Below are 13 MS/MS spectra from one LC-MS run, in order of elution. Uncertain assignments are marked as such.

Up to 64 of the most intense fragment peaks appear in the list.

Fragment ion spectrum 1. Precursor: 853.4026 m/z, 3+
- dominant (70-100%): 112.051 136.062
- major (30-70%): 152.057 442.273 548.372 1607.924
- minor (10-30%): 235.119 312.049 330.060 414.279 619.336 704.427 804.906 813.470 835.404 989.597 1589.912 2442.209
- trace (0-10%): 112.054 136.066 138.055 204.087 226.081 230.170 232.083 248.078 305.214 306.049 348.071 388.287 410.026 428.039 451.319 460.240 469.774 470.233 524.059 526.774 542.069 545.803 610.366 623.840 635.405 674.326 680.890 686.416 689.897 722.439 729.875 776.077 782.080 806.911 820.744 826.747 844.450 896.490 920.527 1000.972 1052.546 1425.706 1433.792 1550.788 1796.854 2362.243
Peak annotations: [(305.214, "whole tag"), (414.279, "a(1)"), (442.273, "b(1)"), (451.319, "y(1)"), (469.774, "y(6)-H2O²⁺"), (526.774, "b(8)-H3PO4²⁺"), (548.372, "y(2)"), (610.366, "b(3)"), (635.405, "y(3)"), (704.427, "y(4)-H2O"), (722.439, "y(4)"), (820.744, "parent-H3PO4³⁺"), (896.490, "b(6)"), (1052.546, "b(8)-H3PO4")]
Peptide call: [+304.2071]-HPASAQSS[+79.9663]PSST[+79.9663]PHSSPK[+304.2071]
Estimated confidence: very low
Runners-up: [+304.2071]-HPASAQSS[+79.9663]PSSTPHS[+79.9663]SPK[+304.2071], very low; [+304.2071]-HPASAQSS[+79.9663]PSS[+79.9663]TPHSSPK[+304.2071], very low; [+304.2071]-HPASAQS[+79.9663]SPSST[+79.9663]PHSSPK[+304.2071], very low

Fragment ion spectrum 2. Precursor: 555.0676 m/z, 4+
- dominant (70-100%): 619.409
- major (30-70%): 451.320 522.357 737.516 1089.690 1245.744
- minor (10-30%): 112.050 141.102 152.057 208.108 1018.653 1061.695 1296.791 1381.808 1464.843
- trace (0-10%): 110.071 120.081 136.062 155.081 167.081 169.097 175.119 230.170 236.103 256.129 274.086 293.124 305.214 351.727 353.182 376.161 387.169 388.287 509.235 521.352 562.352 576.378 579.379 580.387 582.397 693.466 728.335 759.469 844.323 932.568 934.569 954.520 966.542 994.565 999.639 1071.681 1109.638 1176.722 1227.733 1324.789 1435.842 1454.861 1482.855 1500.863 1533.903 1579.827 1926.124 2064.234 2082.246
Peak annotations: [(141.102, "int PA-CO"), (155.081, "int PG"), (169.097, "int PA"), (256.129, "int PSA"), (305.214, "whole tag"), (351.727, "y(4)-H3PO4²⁺"), (353.182, "int PPSA"), (451.320, "y(1)"), (522.357, "y(2)"), (619.409, "y(3)"), (737.516, "b(1)"), (759.469, "y(5)-H3PO4"), (1018.653, "b(4)"), (1061.695, "a(5)"), (1071.681, "b(5)-H2O"), (1089.690, "b(5)"), (1176.722, "b(6)"), (1245.744, "b(7)-H2O"), (1500.863, "b(10)-H3PO4")]
Peptide call: [+304.2071]-K[+304.2071]PPSASSPGT[+79.9663]PAK[+304.2071]
Estimated confidence: low
Runners-up: [+304.2071]-K[+304.2071]PPSASS[+79.9663]PGTPAK[+304.2071], low

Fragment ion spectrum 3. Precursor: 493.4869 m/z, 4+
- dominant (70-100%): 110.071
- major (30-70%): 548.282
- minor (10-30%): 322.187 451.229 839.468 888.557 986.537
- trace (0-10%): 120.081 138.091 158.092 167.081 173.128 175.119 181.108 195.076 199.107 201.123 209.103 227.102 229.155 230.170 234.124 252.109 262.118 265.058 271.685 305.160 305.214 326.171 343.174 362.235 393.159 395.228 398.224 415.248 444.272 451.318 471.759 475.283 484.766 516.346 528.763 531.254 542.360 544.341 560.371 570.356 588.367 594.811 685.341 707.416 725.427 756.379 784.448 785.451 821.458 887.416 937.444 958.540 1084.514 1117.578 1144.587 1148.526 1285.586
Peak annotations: [(110.071, "imm H"), (120.081, "imm F"), (158.092, "y(1)-NH3"), (175.119, "y(1)"), (181.108, "int AH-CO"), (199.107, "int PE-CO"), (209.103, "int AH"), (227.102, "int PE"), (234.124, "int NF-CO"), (252.109, "int HN"), (262.118, "int NF"), (305.160, "y(2)-NH3"), (305.214, "whole tag"), (322.187, "y(2)"), (343.174, "y(5)²⁺"), (393.159, "int NFM"), (451.229, "y(3)"), (475.283, "b(2)-H3PO4"), (531.254, "y(4)-NH3"), (548.282, "y(4)"), (588.367, "b(3)-H3PO4"), (594.811, "b(8)-H3PO4²⁺"), (685.341, "y(5)"), (725.427, "b(4)-H3PO4"), (756.379, "y(6)"), (839.468, "b(5)-H3PO4"), (887.416, "y(7)"), (937.444, "b(5)"), (986.537, "b(6)-H3PO4"), (1084.514, "b(6)"), (1117.578, "b(7)-H3PO4"), (1148.526, "y(9)"), (1285.586, "y(10)")]
Peptide call: [+304.2071]-TS[+79.9663]IHNFMAHPEFR
Estimated confidence: low
Runners-up: [+304.2071]-T[+79.9663]SIHNFMAHPEFR, low

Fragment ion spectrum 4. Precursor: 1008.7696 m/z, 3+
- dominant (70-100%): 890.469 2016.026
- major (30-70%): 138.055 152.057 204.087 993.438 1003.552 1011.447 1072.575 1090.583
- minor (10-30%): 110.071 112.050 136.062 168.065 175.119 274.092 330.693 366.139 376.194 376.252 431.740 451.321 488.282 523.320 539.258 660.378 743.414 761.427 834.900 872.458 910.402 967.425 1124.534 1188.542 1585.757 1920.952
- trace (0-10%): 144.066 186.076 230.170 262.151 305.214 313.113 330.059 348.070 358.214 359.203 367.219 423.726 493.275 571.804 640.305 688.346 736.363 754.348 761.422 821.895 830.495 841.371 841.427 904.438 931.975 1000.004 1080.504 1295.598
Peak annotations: [(110.071, "imm H"), (175.119, "y(1)"), (262.151, "y(2)"), (305.214, "whole tag"), (330.693, "b(3)²⁺"), (376.194, "y(3)"), (376.252, "b(1)"), (493.275, "b(6)-H2O²⁺"), (523.320, "b(2)"), (539.258, "y(4)"), (640.305, "y(5)"), (660.378, "b(3)"), (688.346, "b(10)-H3PO4²⁺"), (743.414, "b(4)-H2O"), (754.348, "y(6)"), (761.427, "b(4)"), (872.458, "b(5)-H2O"), (890.469, "b(5)"), (910.402, "y(8)-H3PO4"), (1003.552, "b(6)"), (1011.447, "y(9)-H3PO4"), (1072.575, "b(7)-H2O"), (1090.583, "b(7)"), (1124.534, "y(10)-H3PO4")]
Peptide call: [+304.2071]-AFHTEISSS[+79.9663]ENNTLTS[+79.9663]SNTYNSR
Estimated confidence: low
Runners-up: [+304.2071]-AFHTEISS[+79.9663]SENNTLTS[+79.9663]SNTYNSR, very low; [+304.2071]-AFHTEISSS[+79.9663]ENNTLTSS[+79.9663]NTYNSR, very low

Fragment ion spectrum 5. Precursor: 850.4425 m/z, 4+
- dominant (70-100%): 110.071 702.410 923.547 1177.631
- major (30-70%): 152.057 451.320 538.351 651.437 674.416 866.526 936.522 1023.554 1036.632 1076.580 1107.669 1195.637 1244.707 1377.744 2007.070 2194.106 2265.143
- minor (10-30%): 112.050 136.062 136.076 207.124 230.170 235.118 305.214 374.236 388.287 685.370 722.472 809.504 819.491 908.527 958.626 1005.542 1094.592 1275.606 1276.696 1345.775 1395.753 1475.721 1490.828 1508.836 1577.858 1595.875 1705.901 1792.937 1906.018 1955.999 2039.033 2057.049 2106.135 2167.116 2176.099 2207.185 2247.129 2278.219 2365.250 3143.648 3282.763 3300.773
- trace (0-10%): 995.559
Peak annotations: [(110.071, "imm H"), (207.124, "int PH-CO"), (235.118, "int PH"), (305.214, "whole tag"), (451.320, "y(1)"), (538.351, "y(2)"), (651.437, "y(3)"), (702.410, "b(4)-H3PO4"), (722.472, "y(4)"), (809.504, "y(5)"), (866.526, "y(6)"), (923.547, "y(7)"), (936.522, "b(6)-H3PO4"), (1023.554, "b(7)-H3PO4"), (1036.632, "y(8)"), (1094.592, "b(8)-H3PO4"), (1107.669, "y(9)"), (1195.637, "b(9)-H3PO4"), (1275.606, "b(9)-H2O"), (1345.775, "y(11)"), (1395.753, "b(11)-H3PO4"), (1475.721, "b(11)-H2O"), (1508.836, "b(12)-H3PO4"), (1595.875, "b(13)-H3PO4"), (1705.901, "y(15)"), (1792.937, "y(16)"), (1906.018, "y(17)"), (1955.999, "b(17)-H3PO4"), (2007.070, "y(18)"), (2057.049, "b(18)-H3PO4"), (2106.135, "y(19)"), (2194.106, "b(19)-H3PO4"), (2207.185, "y(20)"), (2265.143, "b(20)-H3PO4"), (2278.219, "y(21)"), (2365.250, "y(22)")]
Peptide call: [+304.2071]-S[+79.9663]QSLPHSATVTLSGTSDTHALGGSALSK[+304.2071]
Estimated confidence: moderate
Runners-up: [+304.2071]-SQS[+79.9663]LPHSATVTLSGTSDTHALGGSALSK[+304.2071], very low

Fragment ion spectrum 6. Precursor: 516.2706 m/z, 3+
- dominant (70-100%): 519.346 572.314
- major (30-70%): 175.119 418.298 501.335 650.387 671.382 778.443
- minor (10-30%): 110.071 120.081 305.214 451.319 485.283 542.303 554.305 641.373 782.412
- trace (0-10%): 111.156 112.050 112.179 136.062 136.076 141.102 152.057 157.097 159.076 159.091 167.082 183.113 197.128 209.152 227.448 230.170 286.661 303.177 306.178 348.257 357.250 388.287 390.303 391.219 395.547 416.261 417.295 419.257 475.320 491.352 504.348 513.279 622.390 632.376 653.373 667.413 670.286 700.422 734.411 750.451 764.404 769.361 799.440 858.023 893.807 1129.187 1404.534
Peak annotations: [(175.119, "y(1)"), (286.661, "y(5)-H3PO4²⁺"), (303.177, "y(2)"), (305.214, "whole tag"), (390.303, "a(1)"), (416.261, "y(3)"), (418.298, "b(1)"), (485.283, "y(4)-H3PO4"), (491.352, "a(2)"), (501.335, "b(2)-H2O"), (519.346, "b(2)"), (572.314, "y(5)-H3PO4"), (622.390, "a(3)"), (632.376, "b(3)-H2O"), (650.387, "b(3)"), (670.286, "y(5)"), (671.382, "y(6)-H3PO4"), (750.451, "a(4)"), (769.361, "y(6)"), (778.443, "b(4)"), (799.440, "y(7)-H3PO4")]
Peptide call: [+304.2071]-LTMQVSS[+79.9663]LQR
Estimated confidence: high
Runners-up: none
Error: -0.7 ppm

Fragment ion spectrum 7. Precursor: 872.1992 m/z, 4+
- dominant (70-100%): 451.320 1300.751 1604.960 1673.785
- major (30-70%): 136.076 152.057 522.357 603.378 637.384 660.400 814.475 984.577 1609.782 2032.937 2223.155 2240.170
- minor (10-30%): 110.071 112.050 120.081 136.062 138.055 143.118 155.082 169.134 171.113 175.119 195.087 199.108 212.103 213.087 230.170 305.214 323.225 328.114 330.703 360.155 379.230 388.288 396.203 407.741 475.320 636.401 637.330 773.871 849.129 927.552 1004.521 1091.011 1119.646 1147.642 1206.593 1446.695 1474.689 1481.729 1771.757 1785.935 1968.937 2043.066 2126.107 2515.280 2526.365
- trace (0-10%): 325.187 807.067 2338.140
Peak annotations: [(110.071, "imm H"), (136.076, "imm Y"), (212.103, "int GPG"), (305.214, "whole tag"), (325.187, "int GPGL"), (451.320, "y(1)"), (475.320, "b(2)"), (603.378, "b(3)"), (660.400, "b(4)"), (814.475, "b(6)"), (927.552, "b(7)"), (984.577, "b(8)"), (1119.646, "a(9)"), (1147.642, "b(9)"), (1300.751, "y(10)"), (2043.066, "y(17)-H3PO4")]
Peptide call: [+304.2071]-GLQGPGLGYPTSS[+79.9663]TEDLQPGHSSASLIK[+304.2071]
Estimated confidence: very low
Runners-up: [+304.2071]-GLQGPGLGYPTS[+79.9663]STEDLQPGHSSASLIK[+304.2071], very low; [+304.2071]-GLQGPGLGYPTSST[+79.9663]EDLQPGHSSASLIK[+304.2071], very low; [+304.2071]-GLQGPGLGYPT[+79.9663]SSTEDLQPGHSSASLIK[+304.2071], very low

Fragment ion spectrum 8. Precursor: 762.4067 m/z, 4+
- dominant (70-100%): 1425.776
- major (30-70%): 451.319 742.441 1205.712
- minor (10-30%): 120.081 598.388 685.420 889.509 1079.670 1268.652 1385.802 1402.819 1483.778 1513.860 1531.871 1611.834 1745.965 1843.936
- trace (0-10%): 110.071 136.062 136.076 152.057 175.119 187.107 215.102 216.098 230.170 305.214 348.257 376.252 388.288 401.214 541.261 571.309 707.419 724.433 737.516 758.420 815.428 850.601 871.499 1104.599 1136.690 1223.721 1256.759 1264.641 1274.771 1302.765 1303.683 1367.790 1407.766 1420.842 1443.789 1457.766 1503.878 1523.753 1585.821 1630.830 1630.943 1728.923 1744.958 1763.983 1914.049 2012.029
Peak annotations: [(120.081, "imm F"), (187.107, "int VS"), (215.102, "int VD"), (216.098, "int SQ"), (305.214, "whole tag"), (451.319, "y(1)"), (541.261, "int PTQVD"), (598.388, "y(2)"), (685.420, "y(3)"), (724.433, "y(4)-H2O"), (737.516, "b(1)"), (742.441, "y(4)"), (815.428, "b(10)²⁺"), (850.601, "b(2)"), (871.499, "y(5)-H2O"), (889.509, "y(5)"), (1079.670, "b(5)"), (1104.599, "y(7)"), (1136.690, "b(6)"), (1205.712, "b(7)-H3PO4"), (1302.765, "b(8)-H3PO4"), (1303.683, "b(7)"), (1483.778, "b(9)-H2O"), (1531.871, "b(10)-H3PO4"), (1611.834, "b(10)-H2O"), (1630.943, "b(11)-H3PO4"), (1728.923, "b(11)"), (1745.965, "b(12)-H3PO4"), (1843.936, "b(12)"), (2012.029, "b(14)-H2O")]
Peptide call: [+304.2071]-K[+304.2071]LGGDGS[+79.9663]PTQVDVSQFGSFK[+304.2071]
Estimated confidence: high
Runners-up: none
Error: -0.6 ppm

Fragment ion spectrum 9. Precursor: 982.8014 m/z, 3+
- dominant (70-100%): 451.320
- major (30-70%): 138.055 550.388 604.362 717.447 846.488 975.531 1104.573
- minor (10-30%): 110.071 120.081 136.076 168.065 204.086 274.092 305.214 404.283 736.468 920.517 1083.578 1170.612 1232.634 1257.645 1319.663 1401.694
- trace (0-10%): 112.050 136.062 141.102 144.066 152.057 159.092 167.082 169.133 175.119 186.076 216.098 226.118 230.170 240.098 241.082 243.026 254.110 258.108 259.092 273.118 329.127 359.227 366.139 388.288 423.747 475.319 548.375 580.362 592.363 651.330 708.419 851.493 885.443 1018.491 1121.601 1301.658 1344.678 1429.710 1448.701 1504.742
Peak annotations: [(136.076, "imm Y"), (159.092, "imm W"), (216.098, "int QS"), (240.098, "int EQ-H2O"), (241.082, "int EE-H2O"), (258.108, "int EQ"), (259.092, "int EE"), (273.118, "int SQG"), (305.214, "whole tag"), (404.283, "b(1)"), (451.320, "y(1)"), (475.319, "b(2)"), (550.388, "y(2)"), (604.362, "b(3)"), (717.447, "b(4)"), (736.468, "y(3)"), (846.488, "b(5)"), (851.493, "y(4)"), (920.517, "y(5)-H3PO4"), (975.531, "b(6)"), (1018.491, "y(5)"), (1083.578, "y(6)-H3PO4"), (1104.573, "b(7)"), (1170.612, "y(7)-H3PO4"), (1232.634, "b(8)"), (1257.645, "y(8)-H3PO4"), (1301.658, "b(9)-H2O"), (1319.663, "b(9)"), (1344.678, "y(9)-H3PO4"), (1401.694, "y(10)-H3PO4"), (1429.710, "b(10)-H2O"), (1504.742, "b(11)")]
Peptide call: [+304.2071]-VAELEEEQSQGSSSYS[+79.9663]DWVK[+304.2071]
Estimated confidence: very high
Runners-up: none
Error: -0.2 ppm

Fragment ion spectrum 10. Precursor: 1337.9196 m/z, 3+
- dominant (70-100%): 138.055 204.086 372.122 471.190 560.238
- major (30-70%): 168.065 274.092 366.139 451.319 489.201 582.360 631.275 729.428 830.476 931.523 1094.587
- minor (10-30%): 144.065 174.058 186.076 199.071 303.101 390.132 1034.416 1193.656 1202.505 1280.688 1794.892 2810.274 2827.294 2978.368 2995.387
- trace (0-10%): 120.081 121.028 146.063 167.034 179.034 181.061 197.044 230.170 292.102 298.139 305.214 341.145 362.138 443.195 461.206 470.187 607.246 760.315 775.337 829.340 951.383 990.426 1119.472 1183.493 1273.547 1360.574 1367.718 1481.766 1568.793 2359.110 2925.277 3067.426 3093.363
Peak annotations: [(120.081, "imm F"), (146.063, "a(1)"), (174.058, "b(1)"), (298.139, "int APE"), (303.101, "b(2)"), (305.214, "whole tag"), (341.145, "int PEN"), (362.138, "a(3)"), (372.122, "b(3)-H2O"), (390.132, "b(3)"), (451.319, "y(1)"), (461.206, "a(4)"), (470.187, "int PENE"), (471.190, "b(4)-H2O"), (489.201, "b(4)"), (560.238, "b(5)"), (582.360, "y(2)"), (607.246, "int PENEH"), (631.275, "b(6)"), (729.428, "y(3)"), (760.315, "b(7)"), (829.340, "b(8)-H2O"), (830.476, "y(4)"), (931.523, "y(5)"), (1094.587, "y(6)"), (1193.656, "y(7)"), (1280.688, "y(8)"), (1367.718, "y(9)"), (1481.766, "y(10)"), (1568.793, "y(11)"), (1794.892, "y(13)"), (2359.110, "y(18)-H3PO4"), (3067.426, "y(25)-H3PO4")]
Peptide call: [+42.0106]-MESVAAESAPAPENEHSQET[+79.9663]PESNSSVYTTFMK[+304.2071]
Estimated confidence: low
Runners-up: [+42.0106]-MESVAAESAPAPENEHS[+79.9663]QETPESNSSVYTTFMK[+304.2071], very low; [+42.0106]-MESVAAES[+79.9663]APAPENEHSQETPESNSSVYTTFMK[+304.2071], very low

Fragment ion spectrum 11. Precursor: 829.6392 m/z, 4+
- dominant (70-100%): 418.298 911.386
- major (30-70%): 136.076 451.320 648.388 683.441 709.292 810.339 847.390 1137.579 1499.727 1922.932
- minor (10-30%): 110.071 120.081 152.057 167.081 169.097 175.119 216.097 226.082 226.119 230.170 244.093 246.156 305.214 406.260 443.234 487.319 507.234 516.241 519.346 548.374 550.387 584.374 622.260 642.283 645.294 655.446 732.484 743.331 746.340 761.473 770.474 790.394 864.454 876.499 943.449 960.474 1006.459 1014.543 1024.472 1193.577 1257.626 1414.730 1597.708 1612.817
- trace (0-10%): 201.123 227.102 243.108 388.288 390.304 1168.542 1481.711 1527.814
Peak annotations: [(175.119, "y(1)"), (226.119, "int GPA"), (244.093, "int AGD"), (305.214, "whole tag"), (390.304, "a(1)"), (418.298, "b(1)"), (443.234, "y(5)-CH4SO"), (507.234, "y(5)"), (584.374, "b(3)-H3PO4"), (622.260, "y(6)"), (645.294, "y(7)-CH4SO"), (683.441, "b(4)-H3PO4"), (709.292, "y(7)"), (746.340, "y(8)-CH4SO"), (770.474, "b(5)-H3PO4"), (810.339, "y(8)"), (847.390, "y(9)-CH4SO"), (911.386, "y(9)"), (960.474, "y(10)-CH4SO"), (1006.459, "y(10)-H2O"), (1014.543, "b(7)-H3PO4"), (1024.472, "y(10)"), (1257.626, "b(9)-H3PO4"), (1499.727, "b(11)-H3PO4"), (1597.708, "b(11)"), (1612.817, "b(12)-H3PO4")]
Peptide call: [+304.2071]-LPS[+79.9663]VSDENENQLAGDGPALLTTSDGAM[+15.9949]GR
Estimated confidence: high
Runners-up: [+304.2071]-LPSVS[+79.9663]DENENQLAGDGPALLTTSDGAM[+15.9949]GR, very low
Error: -0.6 ppm

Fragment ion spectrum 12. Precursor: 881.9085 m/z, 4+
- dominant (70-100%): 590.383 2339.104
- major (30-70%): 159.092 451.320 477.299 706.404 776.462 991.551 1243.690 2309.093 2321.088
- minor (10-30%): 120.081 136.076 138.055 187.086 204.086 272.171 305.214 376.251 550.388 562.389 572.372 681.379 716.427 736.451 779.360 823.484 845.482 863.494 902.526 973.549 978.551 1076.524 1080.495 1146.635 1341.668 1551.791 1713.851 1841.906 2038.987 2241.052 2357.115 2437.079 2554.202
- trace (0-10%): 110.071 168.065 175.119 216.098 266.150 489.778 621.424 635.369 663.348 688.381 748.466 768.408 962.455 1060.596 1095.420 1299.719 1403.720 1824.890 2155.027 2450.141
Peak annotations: [(120.081, "imm F"), (136.076, "imm Y"), (159.092, "imm W"), (175.119, "y(1)"), (216.098, "int SQ"), (266.150, "int PPA"), (272.171, "y(2)"), (305.214, "whole tag"), (376.251, "b(1)"), (477.299, "b(2)"), (489.778, "y(9)-H3PO4²⁺"), (562.389, "a(3)"), (572.372, "b(3)-H2O"), (590.383, "b(3)"), (681.379, "y(6)-H3PO4"), (748.466, "a(4)"), (768.408, "y(7)-H3PO4"), (776.462, "b(4)"), (779.360, "y(6)"), (845.482, "b(5)-H2O"), (863.494, "b(5)"), (973.549, "b(6)-H2O"), (978.551, "y(9)-H3PO4"), (991.551, "b(6)"), (1076.524, "y(9)"), (1146.635, "y(11)-H3PO4"), (1243.690, "y(12)-H3PO4"), (1341.668, "y(12)"), (1403.720, "y(13)-H3PO4"), (1713.851, "y(15)-H3PO4"), (1841.906, "y(16)-H3PO4")]
Peptide call: [+304.2071]-ATLWSQPS[+79.9663]DSQQYFC[+57.0215]PPAPLSPS[+79.9663]SRPR
Estimated confidence: very low
Runners-up: [+304.2071]-ATLWSQPSDS[+79.9663]QQYFC[+57.0215]PPAPLSPS[+79.9663]SRPR, very low; [+304.2071]-ATLWSQPS[+79.9663]DSQQYFC[+57.0215]PPAPLSPSS[+79.9663]RPR, very low; [+304.2071]-ATLWSQPSDS[+79.9663]QQYFC[+57.0215]PPAPLSPSS[+79.9663]RPR, very low

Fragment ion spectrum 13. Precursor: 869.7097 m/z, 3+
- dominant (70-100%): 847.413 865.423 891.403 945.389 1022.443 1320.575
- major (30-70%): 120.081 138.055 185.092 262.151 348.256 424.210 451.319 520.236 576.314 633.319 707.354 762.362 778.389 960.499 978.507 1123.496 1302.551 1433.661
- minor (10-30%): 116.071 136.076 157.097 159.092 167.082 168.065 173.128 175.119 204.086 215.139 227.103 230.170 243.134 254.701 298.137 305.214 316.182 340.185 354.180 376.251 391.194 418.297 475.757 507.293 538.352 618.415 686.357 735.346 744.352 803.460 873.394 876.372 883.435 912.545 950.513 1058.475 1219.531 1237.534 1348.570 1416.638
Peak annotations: [(175.119, "y(1)"), (215.139, "int EL-CO"), (243.134, "int EL"), (262.151, "y(2)"), (305.214, "whole tag"), (348.256, "a(1)"), (376.251, "b(1)"), (391.194, "y(3)"), (507.293, "b(2)"), (520.236, "y(4)"), (576.314, "b(3)-H3PO4"), (633.319, "y(5)"), (707.354, "b(4)-H3PO4"), (744.352, "y(6)-H2O"), (762.362, "y(6)"), (778.389, "b(5)-H3PO4"), (865.423, "b(6)-H3PO4"), (873.394, "y(7)-H2O"), (876.372, "b(5)"), (891.403, "y(7)"), (945.389, "b(6)-H2O"), (978.507, "b(7)-H3PO4"), (1022.443, "y(8)"), (1058.475, "b(7)-H2O"), (1123.496, "y(9)"), (1219.531, "y(10)-H2O"), (1237.534, "y(10)"), (1320.575, "y(11)-H3PO4"), (1433.661, "y(12)-H3PO4")]
Peptide call: [+304.2071]-AMS[+79.9663]MASILT[+79.9663]NTMEELEESR
Estimated confidence: very high
Runners-up: none
Error: +1.2 ppm

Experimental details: Sampled organism(s): Rattus norvegicus. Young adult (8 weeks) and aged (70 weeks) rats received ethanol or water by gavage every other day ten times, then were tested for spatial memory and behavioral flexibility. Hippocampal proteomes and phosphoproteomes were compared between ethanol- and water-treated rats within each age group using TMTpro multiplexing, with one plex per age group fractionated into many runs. Sample details: material: hippocampus; time: young adult (8 weeks old at start); extract: phosphopeptide enrichment; tmt mix: ethanol gavage and water gavage rats; fraction: 10. Cleavage enzyme: trypsin. Instrument for these spectra: Q Exactive HF.